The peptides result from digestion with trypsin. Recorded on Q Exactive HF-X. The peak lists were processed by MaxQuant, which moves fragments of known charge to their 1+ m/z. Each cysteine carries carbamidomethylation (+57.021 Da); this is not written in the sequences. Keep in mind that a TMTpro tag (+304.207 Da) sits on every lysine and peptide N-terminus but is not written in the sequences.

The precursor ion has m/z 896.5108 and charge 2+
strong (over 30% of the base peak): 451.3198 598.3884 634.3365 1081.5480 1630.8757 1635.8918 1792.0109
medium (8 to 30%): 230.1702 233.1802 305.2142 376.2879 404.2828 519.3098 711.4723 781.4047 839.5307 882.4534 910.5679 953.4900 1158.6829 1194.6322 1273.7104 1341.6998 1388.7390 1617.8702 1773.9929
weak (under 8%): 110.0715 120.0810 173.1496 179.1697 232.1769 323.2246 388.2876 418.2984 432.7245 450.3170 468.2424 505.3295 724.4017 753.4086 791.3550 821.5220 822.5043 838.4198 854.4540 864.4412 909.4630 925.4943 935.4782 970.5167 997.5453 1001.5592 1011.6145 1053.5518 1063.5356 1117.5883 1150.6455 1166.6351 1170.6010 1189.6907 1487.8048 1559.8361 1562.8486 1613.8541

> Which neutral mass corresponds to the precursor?
Taking the proton mass 1.00728 off the m/z and then multiplying by 2 gives 1791.007 Da.

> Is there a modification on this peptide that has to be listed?
No, there is none to report.

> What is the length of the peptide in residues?
It has 10 residues.

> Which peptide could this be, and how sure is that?
VDDFTAQLFK 99%

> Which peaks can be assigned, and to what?
y1	451.3198
y2	598.3884
y3	711.4723
y4	839.5307
y5	910.5679
y6	1011.6145
y7	1158.6829
y8	1273.7104
y9	1388.7390
b1	404.2828
b2	519.3098
b3	634.3365
b4	781.4047
b5	882.4534
b6	953.4900
b7	1081.5480
b8	1194.6322
b9	1341.6998
y4-H2O	821.5220
y4-NH3	822.5043
b5-H2O	864.4412
b6-H2O	935.4782
b7-H2O	1063.5356
a1	376.2879
a4	753.4086
a5	854.4540
a6	925.4943
a7	1053.5518
a8	1166.6351
precursor	1792.0109
F immonium	120.0810
tag ion	305.2142

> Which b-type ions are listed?
b1, b2, b3, b4, b5, b6, b7, b8 and b9.

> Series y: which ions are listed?
y1, y2, y3, y4, y5, y6, y7, y8 and y9.

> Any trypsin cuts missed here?
It has none.